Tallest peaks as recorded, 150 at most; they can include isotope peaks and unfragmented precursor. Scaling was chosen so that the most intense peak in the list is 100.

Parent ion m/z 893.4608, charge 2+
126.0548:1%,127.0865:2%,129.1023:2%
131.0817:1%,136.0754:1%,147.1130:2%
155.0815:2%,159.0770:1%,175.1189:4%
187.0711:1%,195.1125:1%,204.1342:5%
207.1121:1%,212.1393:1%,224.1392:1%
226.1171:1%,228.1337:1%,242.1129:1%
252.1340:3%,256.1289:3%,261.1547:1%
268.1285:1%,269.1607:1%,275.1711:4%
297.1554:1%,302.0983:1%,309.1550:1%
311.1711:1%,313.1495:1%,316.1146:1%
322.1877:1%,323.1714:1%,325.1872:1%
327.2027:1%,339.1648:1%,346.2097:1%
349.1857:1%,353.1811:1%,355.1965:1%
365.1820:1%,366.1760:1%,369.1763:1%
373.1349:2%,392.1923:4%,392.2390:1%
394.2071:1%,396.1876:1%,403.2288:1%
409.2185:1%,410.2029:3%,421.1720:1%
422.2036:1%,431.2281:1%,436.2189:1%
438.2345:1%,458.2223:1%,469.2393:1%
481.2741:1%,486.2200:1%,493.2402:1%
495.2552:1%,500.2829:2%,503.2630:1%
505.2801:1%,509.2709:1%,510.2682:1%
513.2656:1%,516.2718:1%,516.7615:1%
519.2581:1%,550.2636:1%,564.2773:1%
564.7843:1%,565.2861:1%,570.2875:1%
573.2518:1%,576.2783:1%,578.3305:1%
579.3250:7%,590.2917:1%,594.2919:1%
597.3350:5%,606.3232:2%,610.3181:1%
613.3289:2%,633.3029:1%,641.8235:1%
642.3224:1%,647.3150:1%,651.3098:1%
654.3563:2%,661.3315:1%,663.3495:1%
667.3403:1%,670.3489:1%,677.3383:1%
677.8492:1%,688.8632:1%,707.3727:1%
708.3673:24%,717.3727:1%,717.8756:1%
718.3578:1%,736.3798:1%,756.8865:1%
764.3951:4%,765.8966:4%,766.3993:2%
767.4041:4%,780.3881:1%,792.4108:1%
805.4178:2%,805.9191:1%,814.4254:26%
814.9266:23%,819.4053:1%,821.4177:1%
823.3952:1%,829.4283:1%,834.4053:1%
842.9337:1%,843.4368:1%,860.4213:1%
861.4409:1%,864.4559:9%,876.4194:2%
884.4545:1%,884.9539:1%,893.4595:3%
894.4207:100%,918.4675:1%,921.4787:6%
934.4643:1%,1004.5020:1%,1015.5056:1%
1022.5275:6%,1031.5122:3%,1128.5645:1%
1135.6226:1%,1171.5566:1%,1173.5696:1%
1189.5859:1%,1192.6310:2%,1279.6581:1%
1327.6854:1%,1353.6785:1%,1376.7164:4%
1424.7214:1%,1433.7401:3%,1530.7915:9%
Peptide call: TGPPGPSGITGPP(+15.99)GPPGAAGK [75%]
Measured neutral mass: 1784.907 Da
Fragment annotation:
  147.11 y1
  204.13 y2
  275.17 y3
  346.21 y4
  403.23 y5
  500.28 y6
  597.34 y7
  654.36 y8
  767.40 y9
  864.46 y10
  921.48 y11
  1022.53 y12
  1192.63 y14
  1279.66 y15
  1376.72 y16
  688.86 y16++
  1433.74 y17
  717.37 y17++
  1530.79 y18
  765.90 y18++
  814.43 y19++
  842.93 y20++
  159.08 b2
  256.13 b3
  353.18 b4
  410.20 b5
  594.29 b7
  651.31 b8
  764.40 b9
  1189.59 b14
  129.10 y1-H2O
  708.37 y17-H2O++
  756.89 y18-H2O++
  805.42 y19-H2O++
  392.19 b5-H2O
  576.28 b7-H2O
  633.30 b8-H2O
  131.08 a2
  228.13 a3
  325.19 a4
  884.45 precursor-H2O++
  893.46 precursor++
  127.09 int. GP-CO
  155.08 int. GP
  195.11 int. PP
  226.12 int. PGA
  242.11 int. GPS
  252.13 int. GPP
  268.13 int. GPP(+15.99)
  297.16 int. PGAA
  309.16 int. GPPG
  323.17 int. PPGA
  339.16 int. PGPS
  349.19 int. PPGP
  355.20 int. PSGI
  365.18 int. PP(+15.99)GP
  369.18 int. TGPP(+15.99)
  394.21 int. PPGAA
  396.19 int. PGPSG
  422.20 int. P(+15.99)GPPG
  436.22 int. PPGPS
  493.24 int. PPGPSG
  509.27 int. PGPSGI
  513.27 int. PSGITG
  519.26 int. PP(+15.99)GPPG
  717.88 y17++ iso1
  766.40 y18++ iso1
  805.92 y19-H2O++ iso1
  814.93 y19++ iso1
  843.44 y20++ iso1
  884.95 precursor-H2O++ iso1

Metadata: organism=Canis lupus familiaris. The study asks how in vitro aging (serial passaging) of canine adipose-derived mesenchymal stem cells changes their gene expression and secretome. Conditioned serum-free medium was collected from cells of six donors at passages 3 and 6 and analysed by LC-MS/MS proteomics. Conditions of this sample: strain: adipose-derived mesenchymal stem cells; material: secretome (conditioned culture medium); health: healthy donor; medium: serum-free DMEM low glucose, 48 h; extract: TCA/deoxycholate protein precipitation, trypsin digest. Proteins were subjected to digestion with trypsin. MS used: Q Exactive Plus.